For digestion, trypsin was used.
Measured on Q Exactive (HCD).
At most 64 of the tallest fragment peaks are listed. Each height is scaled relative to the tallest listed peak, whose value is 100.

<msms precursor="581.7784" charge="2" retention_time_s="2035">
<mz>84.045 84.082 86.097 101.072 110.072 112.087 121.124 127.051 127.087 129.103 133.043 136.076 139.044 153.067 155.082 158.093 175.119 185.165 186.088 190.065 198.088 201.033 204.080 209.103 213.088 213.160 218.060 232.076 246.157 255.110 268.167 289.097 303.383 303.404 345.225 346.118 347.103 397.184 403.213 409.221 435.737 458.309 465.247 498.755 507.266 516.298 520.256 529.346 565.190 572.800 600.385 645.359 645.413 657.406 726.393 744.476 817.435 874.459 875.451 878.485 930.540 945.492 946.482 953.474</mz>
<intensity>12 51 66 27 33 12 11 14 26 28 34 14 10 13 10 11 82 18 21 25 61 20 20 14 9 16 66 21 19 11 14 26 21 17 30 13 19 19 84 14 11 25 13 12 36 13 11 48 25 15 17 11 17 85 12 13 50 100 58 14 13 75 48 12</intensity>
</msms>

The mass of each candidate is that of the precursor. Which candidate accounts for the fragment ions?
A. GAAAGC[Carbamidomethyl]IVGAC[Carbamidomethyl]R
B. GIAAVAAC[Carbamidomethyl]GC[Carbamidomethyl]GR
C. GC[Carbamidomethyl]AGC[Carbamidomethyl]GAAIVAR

(C)

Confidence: secure
Assigned peaks: {"86.097": "imm L/I", "112.087": "imm R-NH3", "133.043": "imm C(cam)", "158.093": "y1-NH3", "175.119": "y1", "185.165": "internal IV-CO", "190.065": "a2", "204.080": "internal C[Carbamidomethyl]A-CO", "213.160": "internal IV", "218.060": "b2", "232.076": "internal C[Carbamidomethyl]A", "246.157": "y2", "289.097": "b3", "345.225": "y3", "346.118": "b4", "409.221": "y8++", "458.309": "y4", "529.346": "y5", "600.385": "y6", "657.406": "y7", "817.435": "y8", "874.459": "y9", "945.492": "y10"}